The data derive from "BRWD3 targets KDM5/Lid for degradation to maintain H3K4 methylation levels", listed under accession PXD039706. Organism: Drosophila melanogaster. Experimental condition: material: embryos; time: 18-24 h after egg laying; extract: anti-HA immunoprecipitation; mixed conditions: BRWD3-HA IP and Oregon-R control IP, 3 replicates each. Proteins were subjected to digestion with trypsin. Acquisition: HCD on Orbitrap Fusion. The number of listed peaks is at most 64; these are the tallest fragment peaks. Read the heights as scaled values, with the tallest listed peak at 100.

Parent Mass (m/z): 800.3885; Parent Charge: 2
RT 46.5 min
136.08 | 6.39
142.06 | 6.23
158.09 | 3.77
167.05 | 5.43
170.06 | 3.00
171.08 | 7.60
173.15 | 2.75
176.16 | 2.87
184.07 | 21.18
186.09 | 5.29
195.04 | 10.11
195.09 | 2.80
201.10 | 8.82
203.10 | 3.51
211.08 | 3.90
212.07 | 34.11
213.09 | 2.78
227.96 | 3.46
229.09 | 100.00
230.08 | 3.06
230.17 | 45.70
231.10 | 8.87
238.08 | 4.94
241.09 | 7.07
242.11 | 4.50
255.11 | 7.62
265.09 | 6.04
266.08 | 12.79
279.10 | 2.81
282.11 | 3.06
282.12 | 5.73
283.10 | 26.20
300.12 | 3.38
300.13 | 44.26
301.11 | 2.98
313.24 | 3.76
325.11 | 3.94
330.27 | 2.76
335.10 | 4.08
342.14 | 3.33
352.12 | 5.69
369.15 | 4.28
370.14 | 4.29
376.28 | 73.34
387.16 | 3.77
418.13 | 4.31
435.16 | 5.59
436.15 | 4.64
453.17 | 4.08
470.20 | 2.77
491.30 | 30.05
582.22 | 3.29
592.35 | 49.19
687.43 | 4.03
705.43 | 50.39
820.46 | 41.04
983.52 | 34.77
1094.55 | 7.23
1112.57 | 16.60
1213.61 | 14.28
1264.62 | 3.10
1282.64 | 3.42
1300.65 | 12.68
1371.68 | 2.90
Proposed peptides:
  NNASTEYDLTDK(+229.16), probability 99%
Modifications: a TMT 6/10/11-plex tag on K12
Precursor error: -0.1 ppm
Bond coverage: 10 of 11
Precursor neutral mass: 1598.762 Da
Annotated peaks: 136.08 [imm(Y)]; 158.09 [int NA-CO]; 186.09 [int NA]; 201.10 [a2]; 203.10 [int TE-CO]; 211.08 [b2-H2O]; 212.07 [b2-NH3]; 213.09 [int TE-H2O]; 229.09 [b2]; 230.17 [cleaved tag]; 231.10 [int TE]; 279.10 [int YD]; 282.12 [b3-H2O]; 283.10 [b3-NH3]; 300.13 [b3]; 369.15 [b4-H2O]; 370.14 [b4-NH3]; 376.28 [y1]; 387.16 [b4]; 470.20 [b5-H2O]; 491.30 [y2]; 592.35 [y3]; 687.43 [y4-H2O]; 705.43 [y4]; 820.46 [y5]; 983.52 [y6]; 1094.55 [y7-H2O]; 1112.57 [y7]; 1213.61 [y8]; 1282.64 [y9-H2O]; 1300.65 [y9]; 1371.68 [y10]